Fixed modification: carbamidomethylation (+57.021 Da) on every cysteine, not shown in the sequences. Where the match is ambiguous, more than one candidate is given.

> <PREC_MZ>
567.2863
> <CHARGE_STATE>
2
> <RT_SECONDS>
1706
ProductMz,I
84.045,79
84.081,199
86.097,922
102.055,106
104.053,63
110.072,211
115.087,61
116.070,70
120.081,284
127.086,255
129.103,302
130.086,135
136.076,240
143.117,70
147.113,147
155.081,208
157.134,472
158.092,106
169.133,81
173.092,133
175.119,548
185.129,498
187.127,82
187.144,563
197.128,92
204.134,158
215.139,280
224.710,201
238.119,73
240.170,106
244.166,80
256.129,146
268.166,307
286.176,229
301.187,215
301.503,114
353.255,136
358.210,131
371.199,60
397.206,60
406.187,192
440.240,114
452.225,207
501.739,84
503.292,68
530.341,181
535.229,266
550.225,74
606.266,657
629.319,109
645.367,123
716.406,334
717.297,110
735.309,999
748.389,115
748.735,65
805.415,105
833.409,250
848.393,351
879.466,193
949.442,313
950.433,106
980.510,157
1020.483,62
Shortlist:
1. LATLEAECAR, almost certain
Calculated monoisotopic mass: 1132.5547 Da
Share of listed intensity explained: 56%
Cleavages seen: 8 of 9
Protein match: VOC family protein (OGH68_33445, A0ABY6II99)
Organism: Streptomyces peucetius
Observed mass: 1132.558 Da
Order not fixed by the main ion series: C8-A9
Annotation: {"Imm-E-H2O": 84.045, "Imm-L/I": 86.097, "Imm-E": 102.055, "AT-H2O internal": 155.081, "a2": 157.134, "y1-NH3": 158.092, "AT internal": 173.092, "y1": 175.119, "b2": 185.129, "TL-CO internal": 187.144, "TL-H2O internal": 197.128, "TL internal": 215.139, "b3-H2O": 268.166, "b3": 286.176, "y3": 406.187, "y9-H2O++": 501.739, "y4": 535.229, "y5": 606.266, "y6-H2O": 717.297, "y6": 735.309, "y7": 848.393, "y8": 949.442, "y9": 1020.483}
Likely interfering peptide: RAGIACFGPGK, charge 2, m/z 567.30; its peaks: y1 147.113, y2 204.134, y3 301.187, y4 358.210, b6 629.319, b8 833.409

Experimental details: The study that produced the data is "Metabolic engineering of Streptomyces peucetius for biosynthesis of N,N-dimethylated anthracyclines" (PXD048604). This one is from Streptomyces peucetius subsp. caesius. Proteins were digested with trypsin. The peptide ions were fragmented by HCD; the mass spectrometer was Q Exactive HF.